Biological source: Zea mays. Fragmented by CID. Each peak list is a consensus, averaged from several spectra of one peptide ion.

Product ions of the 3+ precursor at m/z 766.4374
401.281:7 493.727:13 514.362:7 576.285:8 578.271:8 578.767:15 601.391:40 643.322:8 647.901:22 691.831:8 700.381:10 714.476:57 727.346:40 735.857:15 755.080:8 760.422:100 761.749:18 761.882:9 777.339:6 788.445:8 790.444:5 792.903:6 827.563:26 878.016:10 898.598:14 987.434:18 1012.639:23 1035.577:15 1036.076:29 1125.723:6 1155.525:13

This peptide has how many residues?
Length: 21 residues.

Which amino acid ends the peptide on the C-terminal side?
R = arginine.

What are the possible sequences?
QVGEEPHVQPALNAILSIILR, 99%

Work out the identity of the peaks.
401.281 = y_3 +ILR | 514.362 = y_4 +I | 601.391 = y_5 +S | 714.476 = y_6 +L | 827.563 = y_7 +I | 898.598 = y_8 +A | 1012.639 = y_9 +N | 1125.723 = y_10 +L | 878.016 = y_16++ | 1035.577 = y_19++ +GEE | 777.339 = b_7 | 643.322 = b_12++ | 735.857 = b_14++ +NA | 987.434 = b_9-NH3 | 493.727 = b_9-H2O++ | 1155.525 = b_11-NH3 | 578.271 = b_11-NH3++ | 691.831 = b_13-NH3++ | 727.346 = b_14-NH3++ | 760.422 = parent-H2O+++ | 1036.076 = y_19++ isotope

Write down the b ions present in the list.
b7, b12 and b14.

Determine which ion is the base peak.
That's parent-H2O+++ at m/z 760.422, in other words the whole peptide after loss of water.

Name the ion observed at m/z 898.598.
The ion observed at m/z 898.598 is y_8. It represents the last 8 residues (AILSIILR), charge 1+.

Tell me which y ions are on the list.
y3, y4, y5, y6, y7, y8, y9, y10, y16 and y19.